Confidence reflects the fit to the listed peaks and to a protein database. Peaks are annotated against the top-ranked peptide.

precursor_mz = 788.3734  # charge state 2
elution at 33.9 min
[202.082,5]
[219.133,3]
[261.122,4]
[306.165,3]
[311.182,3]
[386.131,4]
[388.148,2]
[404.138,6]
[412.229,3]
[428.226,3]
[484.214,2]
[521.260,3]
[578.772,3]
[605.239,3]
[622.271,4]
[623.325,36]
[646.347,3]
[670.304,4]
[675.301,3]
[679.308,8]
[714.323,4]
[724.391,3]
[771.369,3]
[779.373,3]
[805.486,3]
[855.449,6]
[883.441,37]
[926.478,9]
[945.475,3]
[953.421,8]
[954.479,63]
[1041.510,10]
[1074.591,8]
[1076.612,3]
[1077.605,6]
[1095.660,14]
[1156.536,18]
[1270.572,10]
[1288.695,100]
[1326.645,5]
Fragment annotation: 219.133 [y2 +SL], 306.165 [y3 +S], 622.271 [y6 +SDN], 953.421 [y9 +PYA], 311.182 [b3 +GPR], 412.229 [b4 +T], 623.325 [b6 +PN], 883.441 [b8 +PY], 954.479 [b9 +A], 1041.510 [b10 +S], 521.260 [b10^2], 1156.536 [b11 +D], 578.772 [b11^2], 1270.572 [b12 +N], 679.308 [b13^2 +S], 605.239 [y6-17], 670.304 [b13-18^2], 855.449 [a8], 926.478 [a9], 779.373 [p-18^2], 202.082 [internal NS], 261.122 [internal PY], 388.148 [internal ASDN], 404.138 [internal SDNS]
Best candidate: GPRTPNPYASDNSSL
ID confidence: 0.99
Molecular formula: C66H102N20O25; Precursor mass error: -0.2 ppm; Bond coverage: 9 of 14; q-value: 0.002; Protein: Malectin (MLEC, Q14165); Organism: Homo sapiens; Residues the ladder does not order: G1-R3, P5-N6, P7-Y8, S14-L15

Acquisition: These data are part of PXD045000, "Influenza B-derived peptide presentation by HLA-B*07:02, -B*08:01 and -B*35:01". The biological material was derived from Homo sapiens. Experimental condition: strain: C1R.B*07:02; material: B-lymphoblastoid cells; genotype: transfected with HLA-B*07:02; treatment: uninfected; extract: HLA class I peptides immunopurified with W6/32 antibody; fraction: pool 1. The experiment did not involve protease digestion of the sample. Mass spectrometer used: Q Exactive.